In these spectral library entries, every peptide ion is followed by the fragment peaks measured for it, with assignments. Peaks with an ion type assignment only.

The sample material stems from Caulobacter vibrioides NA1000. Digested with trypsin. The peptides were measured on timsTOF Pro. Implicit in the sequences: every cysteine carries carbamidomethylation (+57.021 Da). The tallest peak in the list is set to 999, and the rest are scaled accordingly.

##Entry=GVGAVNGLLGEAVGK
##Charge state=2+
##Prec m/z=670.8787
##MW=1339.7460
Ion m/z|Int.|Annotation
257.160|169|a(4)
285.154|183|b(4)
356.231|101|y(4)-H2O
366.214|105|b(5)-H2O
374.239|210|y(4)
384.230|57|b(5)
503.283|46|y(5)
560.308|603|y(6)
592.841|142|y(13)++
661.865|51|parent-H2O++
673.388|618|y(7)
764.423|105|b(9)-NH3
843.489|487|y(9)
940.513|109|y(10)-NH3
957.541|999|y(10)
1056.601|463|y(11)
1167.637|183|y(13)-NH3
1184.667|47|y(13)
Match confidence: 0.99

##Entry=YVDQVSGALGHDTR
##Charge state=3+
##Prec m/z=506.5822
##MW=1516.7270
Ion m/z|Int.|Annotation
235.142|272|a(2)
244.093|250|internal DQ
263.138|69|b(2)
276.166|582|y(2)
343.162|175|internal VDQ
430.192|80|internal DQVS
528.250|129|y(4)
585.269|392|y(5)
628.304|325|y(12)++
698.359|277|y(6)
769.393|224|y(7)
803.353|330|b(8)-NH3
826.418|560|y(8)
913.449|999|y(9)
915.457|427|b(9)-H2O
1012.517|175|y(10)
1336.671|119|y(13)-H2O
Match confidence: 0.99

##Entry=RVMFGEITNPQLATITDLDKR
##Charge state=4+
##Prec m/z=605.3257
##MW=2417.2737
Ion m/z|Int.|Annotation
303.210|212|y(2)
369.210|76|b(3)-H2O
387.213|97|b(3)
430.751|71|y(7)++
457.594|95|y(12)+++
531.323|165|y(4)
534.280|157|b(4)
564.318|117|y(10)-H2O++
591.310|380|b(5)
646.357|194|y(5)
692.355|320|a(6)
720.348|999|b(6)
742.906|153|y(13)++
747.397|500|y(6)
793.430|154|y(14)++
805.440|184|a(7)
833.432|340|b(7)
860.485|167|y(7)
906.486|83|a(8)
914.485|71|y(16)++
934.484|126|b(8)
961.541|169|y(8)
1032.583|101|y(9)
1048.526|98|b(9)
1049.527|128|b(19)-H2O++
1145.654|135|y(10)
1255.694|194|y(11)-H2O
1370.760|882|y(12)
Match confidence: 0.99